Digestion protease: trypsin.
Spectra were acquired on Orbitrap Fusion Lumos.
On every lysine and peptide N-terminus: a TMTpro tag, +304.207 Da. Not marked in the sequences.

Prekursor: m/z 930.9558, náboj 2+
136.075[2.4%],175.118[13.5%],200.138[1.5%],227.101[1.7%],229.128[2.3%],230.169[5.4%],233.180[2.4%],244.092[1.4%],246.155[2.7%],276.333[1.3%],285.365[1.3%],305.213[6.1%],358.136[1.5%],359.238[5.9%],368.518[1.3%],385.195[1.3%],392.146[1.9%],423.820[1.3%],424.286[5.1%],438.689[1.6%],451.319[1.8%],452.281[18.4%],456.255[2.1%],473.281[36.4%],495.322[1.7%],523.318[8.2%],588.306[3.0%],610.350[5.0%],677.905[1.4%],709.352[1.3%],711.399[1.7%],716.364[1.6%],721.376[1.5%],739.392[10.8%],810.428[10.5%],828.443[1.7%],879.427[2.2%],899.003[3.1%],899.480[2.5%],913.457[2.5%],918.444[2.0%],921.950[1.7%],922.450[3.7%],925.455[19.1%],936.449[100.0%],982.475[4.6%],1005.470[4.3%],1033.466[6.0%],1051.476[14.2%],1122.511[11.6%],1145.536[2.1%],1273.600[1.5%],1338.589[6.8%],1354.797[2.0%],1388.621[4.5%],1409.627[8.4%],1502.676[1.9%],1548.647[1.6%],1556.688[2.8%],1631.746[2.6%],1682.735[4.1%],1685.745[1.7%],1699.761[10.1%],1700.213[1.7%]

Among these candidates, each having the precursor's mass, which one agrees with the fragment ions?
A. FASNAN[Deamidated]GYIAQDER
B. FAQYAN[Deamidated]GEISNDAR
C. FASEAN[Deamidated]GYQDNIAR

C, i.e. FASEAN[Deamidated]GYQDNIAR. How many b and y ions does each candidate match? 6 for A, 6 for B and 23 for C.

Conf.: 99%
Peak annotations: 936.45 y(8), 473.28 y(4), 925.46 b(6), 452.28 b(1), 1051.48 y(9), 175.12 y(1), 1122.51 y(10), 739.39 b(4), 810.43 b(5), 1409.63 y(13), 523.32 b(2), 1338.59 y(12), 305.21 whole tag, 1033.47 y(9)-H2O, 359.24 y(3), 424.29 a(1), 610.35 b(3), 982.48 b(7), 1388.62 b(10), 922.45 precursor-H2O^2 13C, 588.31 y(5), 246.16 y(2), 136.08 Imm-Y, 229.13 y(2)-NH3, 879.43 y(7), 456.26 y(4)-NH3, 1145.54 b(8), 918.44 y(8)-H2O, 1502.68 b(11), 921.95 precursor-H2O^2, 495.32 a(2), 711.40 a(4), 716.36 y(6), 1273.60 b(9), 721.38 b(4)-H2O, 358.14 internal QDN, 244.09 internal QD